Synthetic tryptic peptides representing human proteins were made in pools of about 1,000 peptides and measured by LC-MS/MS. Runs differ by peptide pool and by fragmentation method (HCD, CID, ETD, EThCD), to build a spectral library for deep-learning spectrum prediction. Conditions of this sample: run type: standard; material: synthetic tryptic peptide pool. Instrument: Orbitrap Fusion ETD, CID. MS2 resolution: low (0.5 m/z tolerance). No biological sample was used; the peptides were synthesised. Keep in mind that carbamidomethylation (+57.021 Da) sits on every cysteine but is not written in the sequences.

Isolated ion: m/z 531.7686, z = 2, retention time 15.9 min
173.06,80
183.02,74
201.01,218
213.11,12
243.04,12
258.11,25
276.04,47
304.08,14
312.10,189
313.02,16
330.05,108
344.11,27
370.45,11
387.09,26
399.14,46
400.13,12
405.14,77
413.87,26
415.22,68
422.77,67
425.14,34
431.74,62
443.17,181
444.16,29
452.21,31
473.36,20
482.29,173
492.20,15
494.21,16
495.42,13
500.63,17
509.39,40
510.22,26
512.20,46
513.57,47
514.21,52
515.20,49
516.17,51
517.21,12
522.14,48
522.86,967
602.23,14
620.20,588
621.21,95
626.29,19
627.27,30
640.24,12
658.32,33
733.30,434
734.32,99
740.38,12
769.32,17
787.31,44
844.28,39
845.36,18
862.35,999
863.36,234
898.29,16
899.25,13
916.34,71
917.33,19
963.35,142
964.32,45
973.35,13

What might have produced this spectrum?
{"VTELSQEEK": "99%"}

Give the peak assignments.
a2 at 173.06 | b2-H2O at 183.02 | b2 at 201.01 | y2 at 276.04 | b3-H2O at 312.10 | b3 at 330.05 | y3-H2O at 387.09 | y3 at 405.14 | a4 at 415.22 | b4-H2O at 425.14 | y7^2 at 431.74 | b4 at 443.17 | b4 13C at 444.16 | y8^2 at 482.29 | b5-H2O at 512.20 | y4-NH3 at 516.17 | y4-NH3 13C at 517.21 | prec-H2O^2 at 522.86 | y5 at 620.20 | y5 13C at 621.21 | b6 at 658.32 | y6 at 733.30 | y6 13C at 734.32 | b7 at 787.31 | y7-H2O at 844.28 | y7 at 862.35 | y7 13C at 863.36 | b8 at 916.34 | b8 13C at 917.33 | y8 at 963.35 | y8 13C at 964.32

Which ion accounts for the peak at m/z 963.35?
m/z 963.35 is y8: the last 8 residues (TELSQEEK), charge 1+.

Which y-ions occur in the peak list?
y2, y3, y5, y6, y7 and y8.

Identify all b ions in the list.
b2, b3, b4, b6, b7 and b8.

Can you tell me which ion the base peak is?
The peak at m/z 862.35 belongs to y7, i.e. the last 7 residues (ELSQEEK), charge 1+.